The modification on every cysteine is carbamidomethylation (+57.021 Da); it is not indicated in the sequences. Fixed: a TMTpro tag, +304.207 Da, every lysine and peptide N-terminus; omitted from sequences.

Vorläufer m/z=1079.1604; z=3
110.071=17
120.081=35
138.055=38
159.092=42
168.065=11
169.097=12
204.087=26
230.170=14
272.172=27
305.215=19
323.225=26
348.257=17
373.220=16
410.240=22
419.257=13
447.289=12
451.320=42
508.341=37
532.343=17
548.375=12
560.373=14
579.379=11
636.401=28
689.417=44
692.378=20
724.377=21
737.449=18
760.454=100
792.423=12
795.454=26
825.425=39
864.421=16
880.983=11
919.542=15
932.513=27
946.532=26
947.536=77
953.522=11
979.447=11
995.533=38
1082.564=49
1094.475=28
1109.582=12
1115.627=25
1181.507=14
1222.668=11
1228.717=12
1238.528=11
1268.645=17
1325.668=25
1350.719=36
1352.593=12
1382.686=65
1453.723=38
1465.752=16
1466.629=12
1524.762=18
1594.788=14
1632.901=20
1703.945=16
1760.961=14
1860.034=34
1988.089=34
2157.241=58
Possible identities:
1) NLCGDDDSGGGGGSGTAAGGWSGITGFFTPR: 99%
Mods: only the fixed ones
Calculated mass: 3234.4597 Da
Precursor mass error: -0.1 ppm
Matched intensity: 36%
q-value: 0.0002
Protein: Tyrosine-protein kinase (Abl2, A0ABK0LAB0)
Protein positions: 727-757
Organism: Rattus norvegicus
Measured neutral mass: 3234.459 Da
What each peak is: 1382.69 (y13), 1082.56 (y10), 159.09 (W immonium), 825.43 (y7), 1453.72 (y14), 995.53 (y9), 120.08 (F immonium), 1094.48 (b7), 272.17 (y2), 1325.67 (y12), 724.38 (y6), 692.38 (b3), 305.22 (whole tag), 1524.76 (y15), 1268.65 (y11), 532.34 (b2), 373.22 (y3), 864.42 (b5), 1181.51 (b8), 419.26 (b1), 1238.53 (b9), 979.45 (b6)

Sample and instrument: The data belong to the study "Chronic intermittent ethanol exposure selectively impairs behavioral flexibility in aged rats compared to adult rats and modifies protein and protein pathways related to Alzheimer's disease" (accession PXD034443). Sample species: Rattus norvegicus. Digestion protease: trypsin. Note that the instrument was Q Exactive HF.